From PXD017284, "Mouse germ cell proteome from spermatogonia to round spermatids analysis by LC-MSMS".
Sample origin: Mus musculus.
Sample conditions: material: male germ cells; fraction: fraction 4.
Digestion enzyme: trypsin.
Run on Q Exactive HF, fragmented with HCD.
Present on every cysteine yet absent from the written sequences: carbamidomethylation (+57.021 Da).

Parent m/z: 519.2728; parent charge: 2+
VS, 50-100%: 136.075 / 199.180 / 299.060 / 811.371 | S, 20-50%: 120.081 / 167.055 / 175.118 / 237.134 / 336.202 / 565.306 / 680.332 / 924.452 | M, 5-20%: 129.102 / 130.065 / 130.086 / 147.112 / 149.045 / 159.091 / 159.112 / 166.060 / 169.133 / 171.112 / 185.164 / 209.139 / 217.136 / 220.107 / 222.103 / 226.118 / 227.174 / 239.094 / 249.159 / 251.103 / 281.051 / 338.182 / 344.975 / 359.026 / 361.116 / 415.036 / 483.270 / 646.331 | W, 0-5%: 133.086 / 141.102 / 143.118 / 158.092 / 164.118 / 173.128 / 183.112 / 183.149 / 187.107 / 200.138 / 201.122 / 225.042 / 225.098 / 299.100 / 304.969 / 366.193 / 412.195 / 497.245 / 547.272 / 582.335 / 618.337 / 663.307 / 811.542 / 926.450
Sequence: ILMDNLYR
Match confidence: 99%
PTMs: none
Formula: C46H76N12O13S
Precursor error: -6.3 ppm
Explained intensity: 43%
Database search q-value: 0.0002
Protein's organism: Mus musculus
Stretches of unproven order: N5-L6
Ion assignments: 136.075 -> Y immonium | 158.092 -> y1-NH3+ | 175.118 -> y1+ | 199.180 -> a2+ | 227.174 -> b2+ | 338.182 -> y2+ | 361.116 -> internal-MDN | 565.306 -> y4+ | 663.307 -> y5-NH3+ | 680.332 -> y5+ | 811.371 -> y6+ | 924.452 -> y7+